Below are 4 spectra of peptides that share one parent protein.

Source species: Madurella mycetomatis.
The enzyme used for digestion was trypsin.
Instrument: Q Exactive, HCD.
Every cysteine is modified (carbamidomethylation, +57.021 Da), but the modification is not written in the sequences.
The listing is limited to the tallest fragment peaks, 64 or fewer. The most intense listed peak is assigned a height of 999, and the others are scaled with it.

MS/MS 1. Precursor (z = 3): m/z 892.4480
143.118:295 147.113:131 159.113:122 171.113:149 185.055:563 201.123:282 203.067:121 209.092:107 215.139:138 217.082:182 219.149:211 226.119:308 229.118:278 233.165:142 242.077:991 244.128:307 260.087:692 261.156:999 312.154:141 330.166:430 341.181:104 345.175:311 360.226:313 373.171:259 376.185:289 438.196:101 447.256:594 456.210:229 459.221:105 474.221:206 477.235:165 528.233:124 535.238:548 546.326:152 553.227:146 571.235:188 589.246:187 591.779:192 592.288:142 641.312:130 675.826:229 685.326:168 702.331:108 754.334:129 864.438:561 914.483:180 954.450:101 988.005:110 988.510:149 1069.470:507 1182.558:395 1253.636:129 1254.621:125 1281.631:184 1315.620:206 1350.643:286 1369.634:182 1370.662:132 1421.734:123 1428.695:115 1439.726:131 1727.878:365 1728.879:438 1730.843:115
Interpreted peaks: 147.113 y1, 261.156 y2, 360.226 y3, 447.256 y4, 546.326 y5, 1727.878 y16, 864.438 y16 2+, 203.067 b2, 260.087 b3, 373.171 b4, 474.221 b5, 589.246 b6, 702.331 b7, 244.128 y2-NH3, 185.055 b2-H2O, 242.077 b3-H2O, 456.210 b5-H2O, 571.235 b6-H2O, 345.175 a4, 143.118 int GL-CO, 171.113 int GL, 201.123 int SI, 215.139 int LT, 217.082 int TD, 229.118 int DI, 312.154 int LTD-H2O, 330.166 int LTD, 376.185 int DIF, 477.235 int TDIF, 528.233 int PCGGR, 1728.879 y16 M+1
Peptide call: DSGLTDIFVPCGGRPESIDLVSVNK (confidence 0.99)

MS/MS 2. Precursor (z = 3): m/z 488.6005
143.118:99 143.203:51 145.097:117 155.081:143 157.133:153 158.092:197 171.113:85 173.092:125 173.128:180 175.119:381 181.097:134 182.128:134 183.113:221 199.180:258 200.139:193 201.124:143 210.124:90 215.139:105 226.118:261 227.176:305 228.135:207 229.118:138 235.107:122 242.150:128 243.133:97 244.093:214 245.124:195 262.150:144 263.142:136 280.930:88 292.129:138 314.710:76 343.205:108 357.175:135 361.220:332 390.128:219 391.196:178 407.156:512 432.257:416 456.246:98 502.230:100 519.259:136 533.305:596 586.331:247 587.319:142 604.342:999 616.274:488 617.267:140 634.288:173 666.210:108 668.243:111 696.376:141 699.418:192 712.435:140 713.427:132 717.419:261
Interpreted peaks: 175.119 y1, 262.150 y2, 361.220 y3, 432.257 y4, 533.305 y5, 604.342 y6, 717.419 y7, 228.135 b2, 391.196 b3, 519.259 b4, 634.288 b5, 158.092 y1-NH3, 245.124 y2-NH3, 343.205 y3-H2O, 586.331 y6-H2O, 587.319 y6-NH3, 699.418 y7-H2O, 210.124 b2-H2O, 502.230 b4-NH3, 616.274 b5-H2O, 617.267 b5-NH3, 200.139 a2, 143.118 int AV-CO, 145.097 int AT-CO, 155.081 int AT-H2O, 171.113 int AV, 173.092 int AT, 199.180 int II-CO, 201.124 int DI-CO, 227.176 int II, 229.118 int DI, 244.093 int QD, 263.142 int VY, 292.129 int YQ, 357.175 int QDI, 407.156 int YQD
Peptide call: QVYQDIIATAVSR (confidence 0.99)

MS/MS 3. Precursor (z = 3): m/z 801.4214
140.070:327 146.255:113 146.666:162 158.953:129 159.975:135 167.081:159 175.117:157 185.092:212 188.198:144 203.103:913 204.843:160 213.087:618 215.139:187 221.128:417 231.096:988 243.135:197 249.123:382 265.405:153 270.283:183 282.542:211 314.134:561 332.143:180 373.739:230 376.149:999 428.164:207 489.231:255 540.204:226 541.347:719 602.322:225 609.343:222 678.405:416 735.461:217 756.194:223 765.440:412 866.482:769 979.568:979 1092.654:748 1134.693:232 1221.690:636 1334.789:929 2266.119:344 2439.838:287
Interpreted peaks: 175.117 y1, 541.347 y5, 678.405 y6, 765.440 y7, 866.482 y8, 979.568 y9, 1092.654 y10, 1221.690 y11, 1334.789 y12, 231.096 b2, 332.143 b3, 213.087 b2-H2O, 314.134 b3-H2O, 203.103 a2, 215.139 int IT, 221.128 int TF-CO, 243.135 int LE, 249.123 int TF, 376.149 int PDY, 489.231 int PDYI, 602.322 int PDYIL
Peptide call: TETFTPDYILEIITSHPGLVR (confidence 0.99)

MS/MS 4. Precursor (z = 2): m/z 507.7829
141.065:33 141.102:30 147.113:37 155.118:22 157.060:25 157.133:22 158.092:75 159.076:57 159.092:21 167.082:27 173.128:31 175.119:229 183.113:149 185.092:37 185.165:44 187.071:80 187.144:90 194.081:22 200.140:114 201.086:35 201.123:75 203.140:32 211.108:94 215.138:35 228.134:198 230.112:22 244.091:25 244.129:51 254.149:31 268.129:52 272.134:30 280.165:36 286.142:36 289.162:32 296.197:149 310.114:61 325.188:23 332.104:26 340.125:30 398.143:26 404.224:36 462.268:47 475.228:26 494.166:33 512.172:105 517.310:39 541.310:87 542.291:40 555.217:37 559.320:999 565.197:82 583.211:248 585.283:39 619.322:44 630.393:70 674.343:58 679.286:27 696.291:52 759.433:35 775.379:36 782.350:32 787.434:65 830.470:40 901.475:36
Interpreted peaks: 175.119 y1, 462.268 y4, 559.320 y5, 280.165 y5 2+, 674.343 y6, 787.434 y7, 901.475 y8, 228.134 b2, 158.092 y1-NH3, 541.310 y5-H2O, 542.291 y5-NH3, 211.108 b2-NH3, 200.140 a2, 167.082 int PS-H2O, 173.128 int TV-CO, 183.113 int TV-H2O, 185.092 int PS, 201.123 int TV, 268.129 int PST-H2O, 286.142 int PST
Peptide call: LNLDPSTVR (confidence 0.99)

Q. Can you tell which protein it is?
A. NAD-specific glutamate dehydrogenase (MMYC01_210667, A0A175VPX0).

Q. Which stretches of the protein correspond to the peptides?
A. QVYQDIIATAVSR (290-302), TETFTPDYILEIITSHPGLVR (463-483), LNLDPSTVR (759-767), DSGLTDIFVPCGGRPESIDLVSVNK (865-889).

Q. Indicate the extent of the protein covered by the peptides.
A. They cover 6% of the protein, 68 of its 1100 residues.